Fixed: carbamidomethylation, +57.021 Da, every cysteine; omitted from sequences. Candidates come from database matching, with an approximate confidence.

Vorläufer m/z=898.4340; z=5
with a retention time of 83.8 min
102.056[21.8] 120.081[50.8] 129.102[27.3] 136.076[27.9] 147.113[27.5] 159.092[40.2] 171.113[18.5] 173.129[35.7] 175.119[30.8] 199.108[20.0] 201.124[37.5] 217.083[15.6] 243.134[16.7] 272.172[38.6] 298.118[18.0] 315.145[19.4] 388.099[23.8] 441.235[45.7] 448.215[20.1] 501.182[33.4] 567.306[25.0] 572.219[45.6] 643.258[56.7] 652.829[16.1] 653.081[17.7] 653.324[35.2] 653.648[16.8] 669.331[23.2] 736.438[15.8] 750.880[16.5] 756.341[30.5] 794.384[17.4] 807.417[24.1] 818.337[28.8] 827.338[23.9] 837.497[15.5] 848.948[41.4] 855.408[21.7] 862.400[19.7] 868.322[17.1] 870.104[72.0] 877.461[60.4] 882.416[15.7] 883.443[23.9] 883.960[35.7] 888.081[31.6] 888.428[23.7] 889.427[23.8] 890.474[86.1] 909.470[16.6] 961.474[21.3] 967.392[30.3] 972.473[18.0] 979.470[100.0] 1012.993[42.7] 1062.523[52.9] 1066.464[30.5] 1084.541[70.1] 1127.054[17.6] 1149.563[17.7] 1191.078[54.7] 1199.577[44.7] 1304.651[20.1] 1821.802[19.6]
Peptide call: SLFGDDEKETGEESEIIPTLEPLPPHEVPGHQSVFMNEPR via the M+1 peak (0.60)
Neutral mass: 4487.134 Da (M+1 peak)
Explained peaks:
102.056  imm(E)
120.081  imm(F)
173.129  a2
175.119  y1
201.124  b2
272.172  y2
441.235  int(PTLE)
653.324  y17+++
818.337  b15-H2O++
827.338  b15++
870.104  y23+++
882.416  y15++
979.470  y8
1084.541  y19++
1304.651  y23++

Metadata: The sample was sourced from Homo sapiens. The sample: material: bladder tissue; method: LC-MS/MS, Q Exactive HF. Enzymatic digestion was performed using trypsin. These are HCD spectra.